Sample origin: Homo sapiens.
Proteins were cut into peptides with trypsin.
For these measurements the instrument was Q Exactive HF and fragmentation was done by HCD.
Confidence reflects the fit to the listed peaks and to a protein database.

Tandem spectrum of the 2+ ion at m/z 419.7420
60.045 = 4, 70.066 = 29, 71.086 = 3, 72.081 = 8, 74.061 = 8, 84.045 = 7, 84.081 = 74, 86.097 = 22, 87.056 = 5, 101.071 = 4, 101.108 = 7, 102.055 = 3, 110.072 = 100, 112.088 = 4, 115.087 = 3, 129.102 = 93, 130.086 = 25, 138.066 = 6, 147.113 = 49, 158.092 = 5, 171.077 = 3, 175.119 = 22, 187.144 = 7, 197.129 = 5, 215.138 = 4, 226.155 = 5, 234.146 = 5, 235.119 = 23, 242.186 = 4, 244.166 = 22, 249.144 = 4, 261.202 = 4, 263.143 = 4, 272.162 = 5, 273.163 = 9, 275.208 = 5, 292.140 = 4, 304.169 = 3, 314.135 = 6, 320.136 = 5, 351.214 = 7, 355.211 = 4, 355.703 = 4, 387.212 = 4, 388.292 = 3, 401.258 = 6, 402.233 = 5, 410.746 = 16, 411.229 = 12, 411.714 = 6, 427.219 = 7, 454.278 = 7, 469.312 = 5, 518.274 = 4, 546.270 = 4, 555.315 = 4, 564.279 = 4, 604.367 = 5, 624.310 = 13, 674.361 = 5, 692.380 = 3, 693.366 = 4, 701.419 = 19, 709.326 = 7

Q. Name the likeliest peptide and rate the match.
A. HPSELKK - 98%

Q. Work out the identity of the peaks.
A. 110.072 -> Imm-H; 129.102 -> y1-H2O; 84.081 -> Imm-K-NH3; 147.113 -> y1; 70.066 -> Imm-P; 130.086 -> y1-NH3; 235.119 -> b2; 86.097 -> Imm-L/I; 701.419 -> y6; 411.229 -> precursor-NH3²⁺; 351.214 -> y6²⁺; 84.045 -> Imm-E-H2O; 427.219 -> int PSEL; 101.108 -> Imm-K; 314.135 -> int PSE; 275.208 -> y2; 604.367 -> y5; 674.361 -> b6-H2O; 546.270 -> b5-H2O; 242.186 -> int LK; 60.045 -> Imm-S; 555.315 -> int PSELK; 564.279 -> b5; 102.055 -> Imm-E; 388.292 -> y3; 692.380 -> b6